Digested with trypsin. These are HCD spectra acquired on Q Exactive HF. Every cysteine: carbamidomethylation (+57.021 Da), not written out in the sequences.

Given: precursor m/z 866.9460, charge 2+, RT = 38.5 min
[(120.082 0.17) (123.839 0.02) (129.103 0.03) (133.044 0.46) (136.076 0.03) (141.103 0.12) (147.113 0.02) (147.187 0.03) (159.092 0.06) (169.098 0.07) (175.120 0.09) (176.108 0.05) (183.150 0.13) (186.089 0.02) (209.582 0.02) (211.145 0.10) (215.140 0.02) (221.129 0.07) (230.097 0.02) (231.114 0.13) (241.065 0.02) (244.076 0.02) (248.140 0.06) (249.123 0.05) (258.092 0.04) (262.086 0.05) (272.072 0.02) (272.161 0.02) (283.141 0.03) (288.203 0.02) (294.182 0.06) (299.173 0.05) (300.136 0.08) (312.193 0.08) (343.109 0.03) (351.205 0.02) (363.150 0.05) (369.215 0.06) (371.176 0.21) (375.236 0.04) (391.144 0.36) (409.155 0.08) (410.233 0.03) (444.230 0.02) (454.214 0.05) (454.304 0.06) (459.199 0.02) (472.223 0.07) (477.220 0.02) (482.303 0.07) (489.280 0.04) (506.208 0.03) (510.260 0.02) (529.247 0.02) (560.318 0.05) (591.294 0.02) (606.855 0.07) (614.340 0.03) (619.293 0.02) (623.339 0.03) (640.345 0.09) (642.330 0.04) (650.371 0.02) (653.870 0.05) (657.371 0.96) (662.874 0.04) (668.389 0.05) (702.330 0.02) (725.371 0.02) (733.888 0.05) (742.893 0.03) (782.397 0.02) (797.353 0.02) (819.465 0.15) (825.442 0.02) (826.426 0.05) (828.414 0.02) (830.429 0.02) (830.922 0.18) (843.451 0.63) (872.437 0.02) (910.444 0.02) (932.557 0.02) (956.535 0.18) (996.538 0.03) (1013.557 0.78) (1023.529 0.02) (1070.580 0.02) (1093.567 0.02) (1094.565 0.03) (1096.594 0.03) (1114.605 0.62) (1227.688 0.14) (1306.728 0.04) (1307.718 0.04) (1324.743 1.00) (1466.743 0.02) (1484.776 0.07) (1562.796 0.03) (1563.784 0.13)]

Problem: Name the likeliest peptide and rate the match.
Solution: FTCPLTGLWPANSLR
Confidence: 99%

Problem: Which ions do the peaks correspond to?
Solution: 1324.743 y12, 657.371 y6, 1013.557 y9, 843.451 y7, 1114.605 y10, 133.044 imm(C(cam)), 391.144 b3-H2O, 371.176 int. CPL, 956.535 y8, 120.082 imm(F), 1227.688 y11, 183.150 int. PL-CO, 231.114 b2-H2O, 141.103 int. PA-CO, 211.145 int. PL, 640.345 y6-NH3, 175.120 y1, 312.193 int. PLT, 409.155 b3, 482.303 int. PLTGL, 221.129 a2, 472.223 int. TCPL, 169.098 int. PA, 1484.776 y13, 294.182 int. PLT-H2O, 159.092 imm(W), 369.215 int. PLTG, 249.123 b2, 826.426 y7-NH3, 653.870 y12-H2O++, 560.318 y5, 262.086 int. TC, 733.888 y13-H2O++, 662.874 y12++, 1307.718 y12-NH3, 375.236 y3, 258.092 int. CP, 1306.728 y12-H2O, 489.280 y4, 742.893 y13++, 506.208 b4, 996.538 y9-NH3, 283.141 int. PAN, 1096.594 y10-H2O, 288.203 y2, 591.294 a5, 702.330 b6-H2O, 872.437 b8-H2O, 186.089 int. AN, 272.161 int. LTG, 825.442 y7-H2O, 619.293 b5, 230.097 int. CP-CO, 215.140 int. LT, 244.076 int. TC-H2O

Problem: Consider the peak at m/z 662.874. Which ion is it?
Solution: Identity of m/z 662.874: y12++ - the last 12 residues (PLTGLWPANSLR), charge 2+.

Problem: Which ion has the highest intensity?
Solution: The peak at m/z 1324.743 is assigned to y12, which represents the last 12 residues (PLTGLWPANSLR), charge 1+.